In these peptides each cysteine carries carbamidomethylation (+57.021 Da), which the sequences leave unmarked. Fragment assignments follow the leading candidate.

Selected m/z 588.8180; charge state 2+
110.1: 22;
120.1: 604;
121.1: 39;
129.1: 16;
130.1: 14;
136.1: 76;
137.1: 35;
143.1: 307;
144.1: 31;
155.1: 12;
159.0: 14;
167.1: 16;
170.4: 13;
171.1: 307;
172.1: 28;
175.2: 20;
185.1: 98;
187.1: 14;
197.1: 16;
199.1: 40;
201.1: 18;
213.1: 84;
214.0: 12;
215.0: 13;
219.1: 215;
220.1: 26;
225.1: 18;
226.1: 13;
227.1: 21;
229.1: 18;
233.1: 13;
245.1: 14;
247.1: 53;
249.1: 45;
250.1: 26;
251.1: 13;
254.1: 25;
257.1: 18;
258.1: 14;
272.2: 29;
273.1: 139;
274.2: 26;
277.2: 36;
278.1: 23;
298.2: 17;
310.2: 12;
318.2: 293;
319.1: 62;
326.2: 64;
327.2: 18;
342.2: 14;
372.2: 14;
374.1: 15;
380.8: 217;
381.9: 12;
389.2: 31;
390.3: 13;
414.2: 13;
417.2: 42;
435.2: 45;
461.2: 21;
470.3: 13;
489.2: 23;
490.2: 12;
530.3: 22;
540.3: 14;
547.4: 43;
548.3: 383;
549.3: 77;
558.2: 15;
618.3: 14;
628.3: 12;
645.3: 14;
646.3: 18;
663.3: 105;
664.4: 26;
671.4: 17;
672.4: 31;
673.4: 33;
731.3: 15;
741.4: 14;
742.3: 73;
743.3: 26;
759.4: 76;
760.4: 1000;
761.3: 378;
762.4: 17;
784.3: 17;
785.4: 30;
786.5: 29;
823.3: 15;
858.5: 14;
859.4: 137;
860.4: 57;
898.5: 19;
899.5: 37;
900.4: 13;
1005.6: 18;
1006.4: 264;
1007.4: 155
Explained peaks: {"120.1": "immonium F", "136.1": "immonium Y", "143.1": "a_2", "171.1": "b_2", "185.1": "y_1", "254.1": "y_2-H2O", "272.2": "y_2", "318.2": "b_3", "380.8": "y_6++", "389.2": "a_4", "435.2": "y_3", "530.3": "y_4-H2O", "548.3": "y_4", "549.3": "y_4 M+1", "663.3": "y_5", "664.4": "y_5 M+1", "760.4": "y_6", "761.3": "y_6 M+1", "859.4": "y_7", "860.4": "y_7 M+1", "1006.4": "y_8", "1007.4": "y_8 M+1"}
Best candidate: AVFVPDIYSR[+10.0083] (prob. 0.99)
Modifications: a heavy SILAC label on R10 | Calculated mass: 1175.6214 Da | Error: +0.0 ppm | Matched intensity: 68% | Precursor neutral mass: 1175.621 Da

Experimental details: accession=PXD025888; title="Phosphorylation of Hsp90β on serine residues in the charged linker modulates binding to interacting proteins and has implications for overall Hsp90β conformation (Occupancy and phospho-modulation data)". The material is from Homo sapiens. Spectra were acquired on Orbitrap Fusion. The fragment scans are low resolution (about ±0.5 m/z).